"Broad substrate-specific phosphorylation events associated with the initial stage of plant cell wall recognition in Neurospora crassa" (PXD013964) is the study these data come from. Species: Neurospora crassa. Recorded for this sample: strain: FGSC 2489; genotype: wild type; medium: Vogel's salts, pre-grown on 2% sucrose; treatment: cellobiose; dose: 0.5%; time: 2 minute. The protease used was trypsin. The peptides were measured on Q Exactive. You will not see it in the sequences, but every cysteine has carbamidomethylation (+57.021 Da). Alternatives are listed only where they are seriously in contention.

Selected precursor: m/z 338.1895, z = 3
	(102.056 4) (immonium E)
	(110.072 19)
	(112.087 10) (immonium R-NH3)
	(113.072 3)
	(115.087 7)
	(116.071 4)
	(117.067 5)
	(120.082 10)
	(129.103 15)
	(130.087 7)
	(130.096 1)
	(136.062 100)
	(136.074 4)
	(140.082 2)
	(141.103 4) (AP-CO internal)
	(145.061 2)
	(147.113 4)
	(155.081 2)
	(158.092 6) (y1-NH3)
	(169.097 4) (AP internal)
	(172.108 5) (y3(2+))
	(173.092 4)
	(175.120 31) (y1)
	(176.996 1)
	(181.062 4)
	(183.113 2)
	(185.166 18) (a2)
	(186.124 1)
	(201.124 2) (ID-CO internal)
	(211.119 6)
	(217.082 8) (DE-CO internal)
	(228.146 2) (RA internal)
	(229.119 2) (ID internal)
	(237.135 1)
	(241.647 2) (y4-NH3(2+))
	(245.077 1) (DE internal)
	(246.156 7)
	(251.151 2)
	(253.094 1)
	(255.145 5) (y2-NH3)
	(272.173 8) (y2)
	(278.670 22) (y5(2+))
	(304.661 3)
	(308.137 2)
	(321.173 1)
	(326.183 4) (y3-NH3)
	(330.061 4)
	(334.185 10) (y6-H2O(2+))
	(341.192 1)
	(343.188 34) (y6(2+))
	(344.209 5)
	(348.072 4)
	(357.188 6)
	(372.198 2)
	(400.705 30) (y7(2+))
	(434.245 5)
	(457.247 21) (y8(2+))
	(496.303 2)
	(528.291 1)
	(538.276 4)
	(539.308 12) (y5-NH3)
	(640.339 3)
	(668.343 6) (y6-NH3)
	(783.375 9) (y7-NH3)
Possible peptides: {"VIDEGRAPR": "99%"}
Modified residues: none | Monoisotopic mass: 1011.5461 Da | Mass error: +0.5 ppm | Cleavages seen: 7 of 8 | Source protein: Tyrosine--tRNA ligase (NCU07755, Q7S1S3) | Stretches of unproven order: G5-R6